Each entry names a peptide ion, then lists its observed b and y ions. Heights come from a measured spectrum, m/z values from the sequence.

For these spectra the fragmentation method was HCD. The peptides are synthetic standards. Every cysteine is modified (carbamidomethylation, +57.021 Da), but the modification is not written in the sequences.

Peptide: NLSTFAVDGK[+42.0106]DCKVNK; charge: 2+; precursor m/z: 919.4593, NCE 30
147.11 15 y1+
228.13 100 b2+
261.16 49 y2+
315.17 12 b3+
634.32 11 b6+
648.35 39 y5+
762.38 12 y13++
763.38 16 y6+
805.90 28 y14++
990.50 67 y8+
1105.53 89 y9+
1204.60 45 y10+
1275.64 67 y11+
1422.70 16 y12+

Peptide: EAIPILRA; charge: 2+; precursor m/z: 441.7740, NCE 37
201.09 26 b2+
246.16 3 y2+
285.19 18 y5++
359.24 18 y3+
472.32 21 y4+
569.38 100 y5+
682.46 4 y6+

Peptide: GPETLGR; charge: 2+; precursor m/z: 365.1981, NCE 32
155.08 59 b2+
175.12 19 y1+
232.14 22 y2+
336.69 21 y6++
345.22 24 y3+
446.27 100 y4+
575.31 86 y5+

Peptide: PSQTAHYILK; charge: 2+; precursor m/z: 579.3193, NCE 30
147.11 73 y1+
185.09 44 b2+
260.20 60 y2+
311.65 10 b6++
313.15 16 b3+
373.28 17 y3+
393.18 61 b7++
414.20 10 b4+
449.72 30 b8++
485.24 14 b5+
487.28 19 y8++
506.27 4 b9++
530.79 67 y9++
536.34 26 y4+
622.29 32 b6+
673.40 36 y5+
744.44 45 y6+
785.36 46 b7+
845.49 78 y7+
898.44 50 b8+
973.55 40 y8+
1011.53 30 b9+
1060.58 100 y9+

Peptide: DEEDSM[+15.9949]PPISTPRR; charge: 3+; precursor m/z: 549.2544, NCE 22
245.08 41 b2+
374.12 9 b3+
413.75 1 y7++
462.27 43 y8++
489.15 4 b4+
535.79 11 y9++
576.18 2 b5+
579.31 24 y10++
636.82 53 y11++
701.34 100 y12++
723.21 3 b6+

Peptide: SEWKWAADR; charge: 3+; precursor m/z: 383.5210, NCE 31
175.12 38 y1+
217.08 12 b2+
290.15 10 y2+
361.18 32 y3+
373.70 7 y6++
403.16 2 b3+
432.22 51 y4+
466.74 2 y7++
618.30 100 y5+
746.39 17 y6+

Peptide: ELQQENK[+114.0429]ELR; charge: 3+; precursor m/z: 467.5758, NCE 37
175.12 52 y1+
243.13 3 b2+
288.20 100 y2+
330.20 7 y4++
387.22 2 y5++
417.25 89 y3+
499.25 3 b4+
659.38 29 y4+
773.43 23 y5+
902.47 23 y6+
1030.53 7 y7+

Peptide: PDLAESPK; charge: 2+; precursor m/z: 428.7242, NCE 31
147.11 25 y1+
213.09 72 b2+
244.17 77 y2+
326.17 17 b3+
331.20 35 y3+
397.21 3 b4+
460.24 15 y4+
526.25 4 b5+
531.28 39 y5+
613.28 5 b6+
644.36 62 y6+
759.39 100 y7+

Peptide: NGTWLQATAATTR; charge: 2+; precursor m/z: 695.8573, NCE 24
172.07 7 b2+
175.12 2 y1+
273.12 26 b3+
276.17 5 y2+
377.21 11 y3+
448.25 16 y4+
459.20 10 b4+
466.76 2 y9++
519.29 16 y5+
559.80 12 y10++
572.28 13 b5+
610.33 6 y11++
620.34 37 y6+
638.84 2 y12++
691.37 64 y7+
700.34 7 b6+
771.38 5 b7+
819.43 100 y8+
932.52 61 y9+
943.46 2 b9+
1014.50 1 b10+
1118.60 44 y10+
1219.64 2 y11+

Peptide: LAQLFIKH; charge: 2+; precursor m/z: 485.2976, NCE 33
156.08 100 y1+
185.13 25 b2+
272.67 2 y4++
284.17 29 y2+
313.19 33 b3+
393.24 6 y6++
397.26 17 y3+
426.27 4 b4+
428.76 17 y7++
544.32 31 y4+
573.34 7 b5+
657.41 32 y5+
785.47 13 y6+
856.50 15 y7+

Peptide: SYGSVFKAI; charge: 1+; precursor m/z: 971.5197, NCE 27
331.23 37 y3+
395.16 22 b4+
478.30 44 y4+
494.22 22 b5+
641.29 17 b6+
721.42 14 y7+
769.39 18 b7+
840.43 100 b8+

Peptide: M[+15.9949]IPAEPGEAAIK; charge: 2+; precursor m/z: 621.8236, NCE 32
147.11 9 y1+
260.20 6 y2+
261.13 18 b2+
331.23 5 y3+
343.20 2 y7++
358.18 2 b3+
402.27 15 y4+
491.76 33 y10++
531.31 3 y5+
558.26 1 b5+
588.34 6 y6+
685.39 100 y7+
814.43 18 y8+
885.47 18 y9+
982.52 99 y10+

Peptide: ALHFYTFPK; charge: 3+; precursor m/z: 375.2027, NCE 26
122.59 2 y2++
147.11 17 y1+
185.13 2 b2+
196.12 2 y3++
244.17 100 y2+
246.64 1 y4++
322.19 22 b3+
367.19 2 b6++
391.23 23 y3+
469.26 14 b4+
470.24 37 y7++
492.28 16 y4+
526.78 16 y8++
632.32 10 b5+
655.34 7 y5+
733.37 8 b6+
802.41 21 y6+
939.47 1 y7+